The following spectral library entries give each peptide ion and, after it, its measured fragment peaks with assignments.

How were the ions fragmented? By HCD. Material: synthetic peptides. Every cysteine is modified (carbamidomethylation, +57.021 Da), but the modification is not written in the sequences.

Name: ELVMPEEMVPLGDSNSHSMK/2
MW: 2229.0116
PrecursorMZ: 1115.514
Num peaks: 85
104.053 3 M immonium
104.807 2
106.062 2
110.071 11 H immonium
120.081 6
129.102 10 y1-H2O
133.042 6
134.577 6
175.118 11
181.098 12
197.128 8 internal VP
199.107 21 internal PE-CO
214.821 5
215.139 54 a2
225.097 11 internal SH
225.123 15 b2-H2O
227.103 45 internal PE
243.133 100 b2
252.134 6
255.007 6
259.092 7 internal EE
260.104 5
261.093 7
283.656 5
288.761 6
289.220 5
296.198 9
314.152 6
324.192 19 b3-H2O
329.788 7
342.200 26 b3
356.145 70 internal PEE
358.145 9 internal MPE
365.181 10 y3
383.192 6 internal PLGD
459.192 7
477.665 6
484.232 7 y4-H2O
487.184 47 internal MPEE
502.243 15 y4
503.178 7
511.264 7
557.228 6
558.262 13
584.268 8 internal PLGDSN
586.257 9 internal PEEMV
589.275 13 y5
653.287 6
671.294 6
675.279 6
679.343 7
762.348 7
773.953 6
780.360 14
790.355 25 y7
791.342 8
808.360 18
850.361 7
860.346 8
877.381 8
878.372 6
879.405 6 y16²⁺
879.694 6
895.393 18
896.367 6
913.607 6
962.404 15 y9
1009.887 6
1026.441 8
1045.476 6
1075.478 8 y10
1085.481 8
1118.166 6
1154.526 15 y11-H2O
1155.517 16 y11-NH3
1159.502 24
1172.545 73 y11
1172.866 6
1271.594 10 y12
1329.598 6
1457.645 6
1524.617 7
1532.220 6
1755.336 6
1758.809 6
ID confidence: 99%

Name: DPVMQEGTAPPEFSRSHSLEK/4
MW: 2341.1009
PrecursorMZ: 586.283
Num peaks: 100
129.102 2 y1-H2O
136.075 1
147.112 2 y1
185.092 4 a2
213.087 4 b2
241.080 1
260.105 2 internal MQ
282.143 1
312.154 7 b3
350.654 2
379.162 2
392.226 1
406.684 3
415.688 2
420.680 8
429.685 2
437.913 2
439.561 3 y11³⁺
442.201 8
443.197 4 b4
456.200 6
459.241 2 y4-NH3
471.909 60 y12³⁺
482.770 12
495.591 2 y13³⁺
502.616 10
516.285 2
516.536 2
542.272 2
545.784 2 y9²⁺
553.023 2
553.278 3
553.531 3
562.304 3
562.560 4
571.255 5 b5
571.807 3
573.269 3
573.519 1
575.563 1
575.812 2
577.273 2
577.540 2
577.795 3
578.052 1
579.958 5
580.297 6
580.939 2
581.780 9 precursor-H2O⁴⁺
582.031 13 precursor-NH3⁴⁺
582.544 2
584.303 2
610.306 2 y10²⁺
621.975 2
622.306 4
622.632 2
627.974 4
634.307 6
643.311 4
644.334 2
649.824 2 y11-H2O²⁺
656.360 2
658.833 51 y11²⁺
671.656 3
672.316 2
688.046 4
690.370 2
698.354 3 y12-H2O²⁺
698.854 4 y12-H2O²⁺ 13C
699.344 1
700.296 5 b6
704.890 4
705.014 2
705.379 1
707.359 100 y12²⁺
717.055 2
737.384 1
742.877 13 y13²⁺
749.393 2
749.740 1
753.425 2
757.319 5 b7
793.401 5 y14²⁺
812.911 3 y15-H2O²⁺
813.400 3 y15-NH3²⁺
814.356 1
820.432 2
821.912 6 y15²⁺
830.370 1 a8
838.430 4
840.356 11 b8-H2O
858.365 8 b8
877.427 3 y16-H2O²⁺
877.933 4 y16-H2O²⁺ 13C
886.443 2 y16²⁺
886.932 2
911.387 7 b9-H2O
929.404 5 b9
932.951 1
941.458 1 y17-H2O²⁺
ID confidence: 98%